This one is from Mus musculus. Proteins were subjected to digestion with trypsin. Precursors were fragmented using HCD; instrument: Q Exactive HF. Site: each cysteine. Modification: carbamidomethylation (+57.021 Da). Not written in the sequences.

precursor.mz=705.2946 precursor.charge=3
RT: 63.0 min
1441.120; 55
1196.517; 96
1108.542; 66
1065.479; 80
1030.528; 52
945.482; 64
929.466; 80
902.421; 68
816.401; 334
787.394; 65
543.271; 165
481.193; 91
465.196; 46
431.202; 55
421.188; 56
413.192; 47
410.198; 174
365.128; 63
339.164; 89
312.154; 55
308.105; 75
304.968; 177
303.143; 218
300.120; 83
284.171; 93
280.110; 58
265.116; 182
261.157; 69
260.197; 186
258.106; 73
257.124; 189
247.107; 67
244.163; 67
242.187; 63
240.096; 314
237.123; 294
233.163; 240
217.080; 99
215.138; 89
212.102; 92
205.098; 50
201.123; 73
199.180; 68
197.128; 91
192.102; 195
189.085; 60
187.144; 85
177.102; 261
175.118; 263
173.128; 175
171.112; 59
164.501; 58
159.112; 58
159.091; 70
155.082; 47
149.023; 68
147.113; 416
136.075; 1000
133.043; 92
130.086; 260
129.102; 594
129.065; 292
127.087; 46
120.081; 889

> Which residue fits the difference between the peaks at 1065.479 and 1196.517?
Gap 131.038: methionine (M), residue mass 131.040.

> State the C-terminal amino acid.
K = lysine.

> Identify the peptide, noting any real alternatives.
EQQEM(+15.99)QQMYDMIMQHK [probable]; else EQQEMQQM(+15.99)YDMIMQHK [unlikely]

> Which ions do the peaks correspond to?
| m/z | ion |
|---|---|
| 129.102 | y1-H2O |
| 130.086 | y1-NH3 |
| 136.075 | Y immonium |
| 147.113 | y1 |
| 240.096 | b2-H2O |
| 258.106 | b2 |
| 284.171 | y2 |
| 543.271 | y4 |
| 787.394 | y6 |
| 902.421 | y7 |
| 1065.479 | y8 |
| 1196.517 | y9 |

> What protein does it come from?
SURP and G-patch domain-containing protein 1 (Sugp1, Q8CH02), residues 445 to 460.

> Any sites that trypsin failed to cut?
It has none.

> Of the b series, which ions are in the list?
b2.